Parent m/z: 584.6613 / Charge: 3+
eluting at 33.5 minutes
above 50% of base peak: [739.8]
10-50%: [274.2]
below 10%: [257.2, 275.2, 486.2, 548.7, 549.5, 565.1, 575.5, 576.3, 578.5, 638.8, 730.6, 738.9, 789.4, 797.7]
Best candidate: (tmt)-K(tmt)APSEASFSDVR
Conf.: 0.90
PTMs: a TMT 6/10/11-plex tag on the N-terminus and a TMT 6/10/11-plex tag on K1
Molecular formula: C71[13C]8H128N18[15N]2O24
Matched intensity: 89%
Bonds covered: 1 of 11
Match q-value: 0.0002
Protein match: Conserved oligomeric Golgi complex subunit 3 (Cog3, Q8CI04)
Location: 500-511
Observed mass: 1750.962 Da
Residues the ladder does not order: K1-D10, V11-R12
Annotation:
y2	274.2
prec-H2O 3+	578.5
b10 2+	739.8

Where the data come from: organism=Mus musculus. For digestion, trypsin was used. The experiment used CID for fragmentation. Expect fragment mass errors of up to 0.5 m/z.